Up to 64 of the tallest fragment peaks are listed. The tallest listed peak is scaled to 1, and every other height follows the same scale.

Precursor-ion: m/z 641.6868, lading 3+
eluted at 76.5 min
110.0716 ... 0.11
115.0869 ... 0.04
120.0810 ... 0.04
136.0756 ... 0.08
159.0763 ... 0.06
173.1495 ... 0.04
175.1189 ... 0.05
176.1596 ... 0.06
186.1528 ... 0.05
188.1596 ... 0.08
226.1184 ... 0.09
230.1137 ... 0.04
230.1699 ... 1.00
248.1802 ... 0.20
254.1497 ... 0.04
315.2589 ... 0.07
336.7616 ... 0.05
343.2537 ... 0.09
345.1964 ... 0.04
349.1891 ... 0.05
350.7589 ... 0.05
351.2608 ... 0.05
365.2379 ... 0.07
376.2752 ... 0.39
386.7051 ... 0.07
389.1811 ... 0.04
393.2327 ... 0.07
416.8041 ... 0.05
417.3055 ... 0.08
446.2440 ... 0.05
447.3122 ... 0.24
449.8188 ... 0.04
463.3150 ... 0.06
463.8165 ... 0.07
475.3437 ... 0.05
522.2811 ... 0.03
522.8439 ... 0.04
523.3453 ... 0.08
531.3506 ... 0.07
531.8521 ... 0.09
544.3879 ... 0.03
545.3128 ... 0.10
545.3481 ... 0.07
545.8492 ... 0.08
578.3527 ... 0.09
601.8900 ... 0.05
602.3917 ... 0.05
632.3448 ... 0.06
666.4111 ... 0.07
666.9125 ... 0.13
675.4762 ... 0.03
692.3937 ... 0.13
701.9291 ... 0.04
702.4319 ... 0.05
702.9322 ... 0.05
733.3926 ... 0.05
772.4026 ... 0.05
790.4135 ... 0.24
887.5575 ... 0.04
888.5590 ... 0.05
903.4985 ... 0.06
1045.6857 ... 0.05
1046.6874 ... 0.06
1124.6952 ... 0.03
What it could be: {"[TMT6plex]-DTVSTGLTGAVNMAK[TMT6plex]": "99%"}
Modified residues: a TMT 6/10/11-plex tag on the N-terminus and a TMT 6/10/11-plex tag on K15 | Elemental formula: C76[13C]8H145N19[15N]2O27S | Intensity explained: 45% | Cleavages seen: 11 of 14 | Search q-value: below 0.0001 | Protein's organism: Equus caballus | Residues the ladder does not order: T8-V11
Annotated peaks:
internal TGA 230.11
whole tag 230.17
b1 345.20
y1 376.28
b2 446.24
y2 447.31
b3 545.31
y3 578.35
b4 632.34
y4 692.39
b5 733.39
b6-H2O 772.40
b6 790.41
b7 903.50

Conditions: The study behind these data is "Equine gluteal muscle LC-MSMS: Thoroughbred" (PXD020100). The sample under study is from Equus caballus. Experimental condition: strain: Thoroughbred; material: gluteus medius muscle; mixed groups: 5 RER-susceptible and 5 control horses in one TMT11 multiplex. The protein sample was treated with trypsin for digestion. The data come from Q Exactive HF.